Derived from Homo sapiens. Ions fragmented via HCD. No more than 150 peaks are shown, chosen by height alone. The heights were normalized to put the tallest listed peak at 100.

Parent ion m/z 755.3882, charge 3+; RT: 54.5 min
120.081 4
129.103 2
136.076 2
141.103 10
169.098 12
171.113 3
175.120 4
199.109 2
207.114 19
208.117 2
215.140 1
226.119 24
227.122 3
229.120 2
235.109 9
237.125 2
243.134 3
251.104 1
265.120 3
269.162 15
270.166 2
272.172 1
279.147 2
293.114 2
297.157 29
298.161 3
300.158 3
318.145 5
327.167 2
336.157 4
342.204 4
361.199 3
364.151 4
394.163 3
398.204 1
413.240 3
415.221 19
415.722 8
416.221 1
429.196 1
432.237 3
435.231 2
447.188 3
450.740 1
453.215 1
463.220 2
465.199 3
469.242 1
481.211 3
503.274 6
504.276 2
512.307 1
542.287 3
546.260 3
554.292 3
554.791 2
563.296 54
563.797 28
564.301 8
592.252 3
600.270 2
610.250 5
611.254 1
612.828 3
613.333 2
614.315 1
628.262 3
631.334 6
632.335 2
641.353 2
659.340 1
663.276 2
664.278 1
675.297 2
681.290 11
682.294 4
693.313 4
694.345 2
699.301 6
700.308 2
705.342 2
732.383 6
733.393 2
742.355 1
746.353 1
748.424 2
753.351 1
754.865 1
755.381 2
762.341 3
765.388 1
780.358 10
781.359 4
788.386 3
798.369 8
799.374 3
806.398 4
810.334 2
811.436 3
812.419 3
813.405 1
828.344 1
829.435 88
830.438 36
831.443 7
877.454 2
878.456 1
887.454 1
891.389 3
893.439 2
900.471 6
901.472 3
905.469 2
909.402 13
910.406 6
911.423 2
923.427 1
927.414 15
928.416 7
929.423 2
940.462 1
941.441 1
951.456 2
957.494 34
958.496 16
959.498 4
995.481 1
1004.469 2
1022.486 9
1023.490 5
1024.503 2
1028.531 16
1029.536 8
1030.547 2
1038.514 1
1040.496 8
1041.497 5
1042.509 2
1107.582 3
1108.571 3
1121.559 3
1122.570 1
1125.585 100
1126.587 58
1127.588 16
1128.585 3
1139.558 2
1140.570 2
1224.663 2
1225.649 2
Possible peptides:
#1 SFTYEAVELVPAGAPTQAAWR (0.99)
Chemical formula: C104H154N26O31; Monoisotopic mass: 2263.1273 Da; Error: +6.8 ppm; Bond coverage: 18 of 20; Protein match: Phosphatidylinositol-3,5-bisphosphate 3-phosphatase MTMR14 (MTMR14, Q8NCE2); Neutral mass: 2263.143 Da; Stretches of unproven order: S1-F2, Y4-E5
Matched peaks:
m/z 120.081: imm F
m/z 136.076: imm Y
m/z 141.103: PA-28 internal
m/z 169.098: PA internal
m/z 171.113: AV internal
m/z 175.120: y(1)
m/z 199.109: PT internal
m/z 207.114: a(2)
m/z 208.117: a(2) M+1
m/z 215.140: EL-28 internal
m/z 226.119: PAG internal
m/z 227.122: PAG internal M+1
m/z 229.120: VE internal
m/z 235.109: b(2)
m/z 237.125: TY-28 internal
m/z 243.134: EL internal
m/z 265.120: TY internal
m/z 293.114: YE internal
m/z 297.157: PAGA internal
m/z 298.161: PAGA internal M+1
m/z 300.158: EAV internal
m/z 318.145: b(3)-18
m/z 327.167: PTQ internal
m/z 336.157: b(3)
m/z 342.204: VEL internal
m/z 361.199: y(2)
m/z 364.151: YEA internal
m/z 394.163: TYE internal
m/z 398.204: APTQ internal
m/z 413.240: AVEL internal
m/z 415.221: y(7)(2+)
m/z 415.722: y(7)(2+) M+1
m/z 416.221: y(7)(2+) M+2
m/z 432.237: y(3)
m/z 450.740: y(8)(2+)
m/z 463.220: YEAV internal
m/z 465.199: TYEA internal
m/z 469.242: PTQAA internal
m/z 481.211: b(4)-18
m/z 503.274: y(4)
m/z 504.276: y(4) M+1
m/z 554.292: y(11)-18(2+)
m/z 554.791: y(11)-18(2+) M+1
m/z 563.296: y(11)(2+)
m/z 563.797: y(11)(2+) M+1
m/z 564.301: y(11)(2+) M+2
m/z 600.270: a(5)
m/z 610.250: b(5)-18
m/z 611.254: b(5)-18 M+1
m/z 612.828: y(12)(2+)
m/z 613.333: y(12)(2+) M+1
m/z 628.262: b(5)
m/z 631.334: y(5)
m/z 632.335: y(5) M+1
m/z 681.290: b(6)-18
m/z 682.294: b(6)-18 M+1
m/z 699.301: b(6)
m/z 700.308: b(6) M+1
m/z 732.383: y(6)
m/z 733.393: y(6) M+1
m/z 755.381: p(3+)
m/z 780.358: b(7)-18
m/z 781.359: b(7)-18 M+1
m/z 798.369: b(7)
m/z 799.374: b(7) M+1
m/z 829.435: y(7)
m/z 830.438: y(7) M+1
m/z 831.443: y(7) M+2
m/z 900.471: y(8)
m/z 901.472: y(8) M+1
m/z 909.402: b(8)-18
m/z 910.406: b(8)-18 M+1
m/z 927.414: b(8)
m/z 928.416: b(8) M+1
m/z 929.423: b(8) M+2
m/z 940.462: y(9)-17
m/z 957.494: y(9)
m/z 958.496: y(9) M+1
m/z 959.498: y(9) M+2
m/z 1022.486: b(9)-18
m/z 1023.490: b(9)-18 M+1
m/z 1028.531: y(10)
m/z 1029.536: y(10) M+1
m/z 1030.547: y(10) M+2
m/z 1040.496: b(9)
m/z 1041.497: b(9) M+1
m/z 1042.509: b(9) M+2
m/z 1107.582: y(11)-18
m/z 1121.559: b(10)-18
m/z 1122.570: b(10)-18 M+1
m/z 1125.585: y(11)
m/z 1126.587: y(11) M+1
m/z 1127.588: y(11) M+2
m/z 1128.585: y(11) M+3
m/z 1139.558: b(10)
m/z 1140.570: b(10) M+1
m/z 1224.663: y(12)